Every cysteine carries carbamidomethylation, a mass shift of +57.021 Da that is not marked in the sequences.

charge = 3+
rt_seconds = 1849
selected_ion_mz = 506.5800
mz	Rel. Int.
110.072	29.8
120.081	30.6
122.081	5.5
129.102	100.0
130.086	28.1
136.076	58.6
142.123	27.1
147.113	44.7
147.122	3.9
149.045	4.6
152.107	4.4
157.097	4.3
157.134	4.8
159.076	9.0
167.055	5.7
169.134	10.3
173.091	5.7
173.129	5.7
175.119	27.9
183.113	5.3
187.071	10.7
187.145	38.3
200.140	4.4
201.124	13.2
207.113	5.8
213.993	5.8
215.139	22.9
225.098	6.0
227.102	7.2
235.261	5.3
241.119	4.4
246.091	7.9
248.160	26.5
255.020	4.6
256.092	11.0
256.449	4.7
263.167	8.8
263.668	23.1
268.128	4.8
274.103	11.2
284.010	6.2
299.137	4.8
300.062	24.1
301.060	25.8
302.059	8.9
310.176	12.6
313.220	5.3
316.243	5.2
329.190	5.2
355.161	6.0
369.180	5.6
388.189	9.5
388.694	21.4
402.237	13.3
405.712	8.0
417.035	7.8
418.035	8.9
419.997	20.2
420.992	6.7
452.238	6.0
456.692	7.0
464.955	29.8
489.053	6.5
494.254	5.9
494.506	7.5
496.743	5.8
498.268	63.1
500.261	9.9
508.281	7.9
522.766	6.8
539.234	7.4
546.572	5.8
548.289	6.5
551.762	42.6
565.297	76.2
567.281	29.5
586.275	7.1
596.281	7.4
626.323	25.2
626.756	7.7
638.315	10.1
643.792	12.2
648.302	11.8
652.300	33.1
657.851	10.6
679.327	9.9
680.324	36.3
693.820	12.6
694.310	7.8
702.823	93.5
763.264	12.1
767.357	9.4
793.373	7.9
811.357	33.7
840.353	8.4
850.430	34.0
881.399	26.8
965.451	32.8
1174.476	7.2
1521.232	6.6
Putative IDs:
1. LTNSHDGLDGPTYK, confident, 99%
Chemical formula: C65H100N18O24
Calculated monoisotopic mass: 1516.7158 Da
Bonds covered: 10 of 13
Protein: Proteasome activator complex subunit 3 (PSME3, P61289)
Measured neutral mass: 1516.718 Da
Order not shown by the fragments: N3-S4, G7-L8, P11-T12
Annotated peaks: 110.072 -> Imm-H | 129.102 -> y1-H2O | 130.086 -> y1-NH3 | 136.076 -> Imm-Y | 147.113 -> y1 | 187.145 -> a2 | 215.139 -> b2 | 310.176 -> y2 | 388.694 -> y7-NH3²⁺ | 508.281 -> y4 | 551.762 -> y10²⁺ | 565.297 -> y5 | 586.275 -> y11-H2O²⁺ | 643.792 -> y12-NH3²⁺ | 652.300 -> y12²⁺ | 680.324 -> y6 | 693.820 -> y13-H2O²⁺ | 694.310 -> y13-NH3²⁺ | 702.823 -> y13²⁺ | 850.430 -> y8 | 965.451 -> y9

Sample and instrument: The biological material was derived from Homo sapiens. The spectra were recorded with HCD fragmentation.